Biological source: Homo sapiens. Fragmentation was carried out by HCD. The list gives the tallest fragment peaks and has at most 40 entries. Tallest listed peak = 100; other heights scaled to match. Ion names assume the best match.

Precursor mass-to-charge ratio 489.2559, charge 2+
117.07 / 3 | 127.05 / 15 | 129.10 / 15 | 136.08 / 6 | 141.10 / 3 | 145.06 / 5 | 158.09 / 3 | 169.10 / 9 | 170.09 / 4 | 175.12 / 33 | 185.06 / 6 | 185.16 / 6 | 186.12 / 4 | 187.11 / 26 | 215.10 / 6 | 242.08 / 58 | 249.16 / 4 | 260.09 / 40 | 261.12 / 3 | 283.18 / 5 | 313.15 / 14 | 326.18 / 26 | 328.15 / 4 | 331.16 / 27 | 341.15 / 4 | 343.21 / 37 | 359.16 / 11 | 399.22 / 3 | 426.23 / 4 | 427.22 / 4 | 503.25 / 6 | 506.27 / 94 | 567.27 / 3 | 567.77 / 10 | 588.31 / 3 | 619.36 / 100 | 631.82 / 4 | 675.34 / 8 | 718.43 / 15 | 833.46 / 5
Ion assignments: {"175.12": "y1 +R", "343.21": "y3 +PA", "506.27": "y4 +Y", "619.36": "y5 +I", "718.43": "y6 +V", "833.46": "y7 +D", "145.06": "b2 +GS", "260.09": "b3 +D", "359.16": "b4 +V", "158.09": "y1-NH3", "326.18": "y3-NH3", "127.05": "b2-H2O", "242.08": "b3-H2O", "341.15": "b4-H2O", "117.07": "a2", "331.16": "a4", "141.10": "int. PA-CO", "169.10": "int. PA", "187.11": "int. DV-CO", "215.10": "int. DV", "261.12": "int. YP", "136.08": "Y immonium"}
Assignment: GSDVIYPAR [99%]
PTMs: none; Formula: C43H68N12O14; Mass error: -0.6 ppm; Backbone bonds with an ion: 6 of 8; Observed mass: 976.497 Da; Order not fixed by the main ion series: G1-S2, P7-A8